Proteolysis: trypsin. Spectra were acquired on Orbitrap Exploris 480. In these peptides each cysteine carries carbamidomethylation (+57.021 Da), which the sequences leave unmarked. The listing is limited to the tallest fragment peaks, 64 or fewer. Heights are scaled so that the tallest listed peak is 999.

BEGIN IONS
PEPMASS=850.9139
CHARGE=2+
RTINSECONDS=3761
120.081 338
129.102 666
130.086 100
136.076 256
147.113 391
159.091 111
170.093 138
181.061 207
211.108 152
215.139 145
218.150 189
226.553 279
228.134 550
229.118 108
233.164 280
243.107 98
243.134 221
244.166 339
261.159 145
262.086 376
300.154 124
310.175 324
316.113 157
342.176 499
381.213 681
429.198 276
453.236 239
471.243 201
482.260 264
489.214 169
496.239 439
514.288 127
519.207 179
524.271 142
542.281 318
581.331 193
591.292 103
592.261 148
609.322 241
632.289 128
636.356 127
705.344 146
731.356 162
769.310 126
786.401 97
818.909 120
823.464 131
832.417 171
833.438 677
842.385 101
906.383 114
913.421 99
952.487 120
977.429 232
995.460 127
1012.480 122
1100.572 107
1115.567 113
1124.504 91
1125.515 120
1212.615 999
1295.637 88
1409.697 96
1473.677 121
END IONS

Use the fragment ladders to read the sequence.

The 2+ precursor at m/z 850.9139 corresponds to a neutral mass of 1699.813 Da.

With water plus a proton (19.018) as the starting point, the y ladder from the C-terminus reads:
y1 147.113: +128.095 = K
y2 218.150: +71.037 = A
y3 381.213: +163.063 = Y
y4 482.260: +101.047 = T
y5 581.331: +99.071 = V
y7 823.464: +242.133 = a gap that may be E + L/I, or K + N (this step gives no order)
y8 952.487: +129.023 = E
y9 1115.567: +163.080 = Y
y10 1212.615: +97.048 = P
y12 1473.677: +261.062 = a gap that may be C(+57.02) + T, or M(+15.99) + N (this step gives no order)
MH+ exceeds the last y ion by 227.14, corresponding to a gap that may be A + R, or K + V, or L/I + N, or Q + V (this step gives no order)

b-ion ladder, read starting at the N-terminus, from a single proton (1.007):
b2 228.134: +227.127 = a gap that may be A + R, or L/I + N, or Q + V (this step gives no order)
b3 342.176: +114.042 = N
b4 489.214: +147.038 = M(+15.99)

That gives {227.127}NM[Oxidation]PYE{242.133}VTYAK; these steps do not settle the rest.

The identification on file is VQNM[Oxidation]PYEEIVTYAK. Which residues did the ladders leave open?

227.127: VQ, 227.127 by calculation
242.133: EI, 242.127 by calculation
Whole peptide: calculated 1699.813 Da, measured 1699.813.

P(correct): 0.99
Fragment assignments: 129.102 y1-H2O, 130.086 y1-NH3, 136.076 immonium Y, 147.113 y1, 211.108 b2-NH3, 218.150 y2, 228.134 b2, 342.176 b3, 381.213 y3, 471.243 int(EEIV), 482.260 y4, 489.214 b4, 519.207 int(PYEE), 581.331 y5, 632.289 int(PYEEI), 731.356 int(PYEEIV), 818.909 prec-CH4SO++, 823.464 y7, 842.385 prec-NH3++, 952.487 y8, 1115.567 y9, 1212.615 y10, 1409.697 y12-CH4SO, 1473.677 y12